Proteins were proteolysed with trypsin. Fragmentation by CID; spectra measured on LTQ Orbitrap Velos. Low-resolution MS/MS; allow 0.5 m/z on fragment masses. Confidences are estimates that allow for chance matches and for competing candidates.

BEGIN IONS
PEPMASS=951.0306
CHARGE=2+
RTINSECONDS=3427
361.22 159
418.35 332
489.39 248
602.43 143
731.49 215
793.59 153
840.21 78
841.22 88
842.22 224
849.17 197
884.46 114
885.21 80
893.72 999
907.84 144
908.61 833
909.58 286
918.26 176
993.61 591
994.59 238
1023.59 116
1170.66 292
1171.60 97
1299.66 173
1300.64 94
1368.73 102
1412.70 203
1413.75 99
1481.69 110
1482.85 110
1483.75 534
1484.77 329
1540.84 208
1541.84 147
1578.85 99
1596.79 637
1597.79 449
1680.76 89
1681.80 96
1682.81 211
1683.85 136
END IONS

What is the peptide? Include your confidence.
(itraq8)-IALEFDK(itraq8)DRAD, probability 0.99

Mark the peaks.
361.22,y3
418.35,b1
489.39,b2
602.43,b3
731.49,b4
840.21,b9-H2O 2+
849.17,b9 2+
908.61,y5
909.58,y5 M+1
993.61,b6
994.59,b6 M+1
1023.59,y6
1170.66,y7
1171.60,y7 M+1
1299.66,y8
1300.64,y8 M+1
1412.70,y9
1413.75,y9 M+1
1483.75,y10
1484.77,y10 M+1
1540.84,b8
1541.84,b8 M+1

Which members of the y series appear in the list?
y3, y5, y6, y7, y8, y9 and y10.

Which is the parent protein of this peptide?
Serine beta-lactamase-like protein LACTB, mitochondrial (Lactb, D3ZFJ6, Rattus norvegicus), residues 540 to 550.

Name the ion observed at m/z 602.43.
That's b3 at m/z 602.43, in other words the first 3 residues (IAL), charge 1+.

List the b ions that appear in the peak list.
b1, b2, b3, b4, b6, b8 and b9.